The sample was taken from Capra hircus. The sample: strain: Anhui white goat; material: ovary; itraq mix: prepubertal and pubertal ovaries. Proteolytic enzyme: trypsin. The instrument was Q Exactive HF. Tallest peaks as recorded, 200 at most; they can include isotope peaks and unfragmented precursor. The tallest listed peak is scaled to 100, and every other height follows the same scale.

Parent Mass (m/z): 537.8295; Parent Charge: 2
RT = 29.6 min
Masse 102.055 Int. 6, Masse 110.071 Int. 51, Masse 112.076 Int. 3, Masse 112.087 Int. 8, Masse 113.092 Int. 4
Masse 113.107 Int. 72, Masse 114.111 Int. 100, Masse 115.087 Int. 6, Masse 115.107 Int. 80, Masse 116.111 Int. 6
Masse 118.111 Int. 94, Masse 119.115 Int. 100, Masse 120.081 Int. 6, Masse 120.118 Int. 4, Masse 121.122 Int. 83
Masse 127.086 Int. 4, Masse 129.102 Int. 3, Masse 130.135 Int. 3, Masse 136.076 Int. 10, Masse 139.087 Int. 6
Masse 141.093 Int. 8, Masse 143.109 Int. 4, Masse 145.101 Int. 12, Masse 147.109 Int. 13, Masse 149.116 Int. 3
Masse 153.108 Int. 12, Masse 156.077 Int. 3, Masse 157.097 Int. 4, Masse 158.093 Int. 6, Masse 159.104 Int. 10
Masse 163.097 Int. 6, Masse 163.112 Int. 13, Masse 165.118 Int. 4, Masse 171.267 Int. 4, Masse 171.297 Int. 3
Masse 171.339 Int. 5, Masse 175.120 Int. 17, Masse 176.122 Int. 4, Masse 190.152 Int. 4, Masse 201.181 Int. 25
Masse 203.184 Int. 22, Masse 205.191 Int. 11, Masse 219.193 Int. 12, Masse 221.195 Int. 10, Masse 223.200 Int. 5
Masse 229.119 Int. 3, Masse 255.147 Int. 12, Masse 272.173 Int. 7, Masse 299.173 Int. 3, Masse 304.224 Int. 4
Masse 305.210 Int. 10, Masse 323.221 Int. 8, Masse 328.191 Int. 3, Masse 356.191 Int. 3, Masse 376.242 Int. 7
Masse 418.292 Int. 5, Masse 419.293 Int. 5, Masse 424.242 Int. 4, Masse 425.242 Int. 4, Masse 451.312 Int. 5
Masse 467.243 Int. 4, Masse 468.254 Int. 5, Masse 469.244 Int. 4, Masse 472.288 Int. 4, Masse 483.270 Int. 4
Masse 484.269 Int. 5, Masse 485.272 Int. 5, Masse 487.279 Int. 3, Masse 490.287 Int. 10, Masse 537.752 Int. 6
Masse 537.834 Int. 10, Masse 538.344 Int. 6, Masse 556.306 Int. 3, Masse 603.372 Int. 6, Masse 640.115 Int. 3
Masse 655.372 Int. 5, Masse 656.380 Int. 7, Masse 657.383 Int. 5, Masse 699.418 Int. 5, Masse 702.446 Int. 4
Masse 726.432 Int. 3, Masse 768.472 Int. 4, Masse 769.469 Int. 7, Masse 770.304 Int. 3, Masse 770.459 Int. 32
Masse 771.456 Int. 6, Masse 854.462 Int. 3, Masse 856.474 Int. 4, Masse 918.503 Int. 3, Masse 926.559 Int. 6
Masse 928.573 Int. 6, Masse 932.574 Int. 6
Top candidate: [iTRAQ8plex]-ANLVTPR
Reliability: 90%
Molecular formula: C40[13C]7H83N14[15N]O13
Bonds covered: 6 of 6
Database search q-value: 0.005
Neutral mass: 1073.644 Da
Fragment ions: 112.087 immonium R-NH3 | 113.107 reporter ion | 114.111 reporter ion | 115.107 reporter ion | 116.111 reporter ion | 118.111 reporter ion | 119.115 reporter ion | 120.118 reporter ion | 121.122 reporter ion | 158.093 y1-NH3+ | 175.120 y1+ | 176.122 y1+ isotope | 255.147 y2-NH3+ | 272.173 y2+ | 305.210 whole tag | 356.191 y3-NH3+ | 472.288 y4+ | 490.287 b2+ | 537.834 p++ | 603.372 b3+ | 699.418 y6+ | 702.446 b4+